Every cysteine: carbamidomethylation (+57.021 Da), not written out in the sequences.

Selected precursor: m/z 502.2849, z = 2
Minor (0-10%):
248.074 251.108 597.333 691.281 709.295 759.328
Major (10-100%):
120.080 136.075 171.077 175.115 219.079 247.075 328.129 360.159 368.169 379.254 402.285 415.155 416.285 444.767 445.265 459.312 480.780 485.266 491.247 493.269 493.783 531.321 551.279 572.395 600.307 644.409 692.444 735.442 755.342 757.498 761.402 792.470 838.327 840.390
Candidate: DMLLEVKR
Reliability: very high
Calculated monoisotopic mass: 1002.5532 Da | Mass error: +2.0 ppm | Matched intensity: 43% | Backbone bonds with an ion: 5 of 7 | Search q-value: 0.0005
What each peak is: {"219.08": "a2", "247.08": "b2", "360.16": "b3", "379.25": "y6++", "402.29": "y3", "444.77": "y7++", "493.27": "p-H2O++", "531.32": "y4", "644.41": "y5", "757.50": "y6"}

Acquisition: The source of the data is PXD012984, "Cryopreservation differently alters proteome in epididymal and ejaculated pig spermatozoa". organism=Sus scrofa domesticus. Sample conditions: material: spermatozoa. The protease here was trypsin. Tandem mass spectra were obtained on TripleTOF 5600.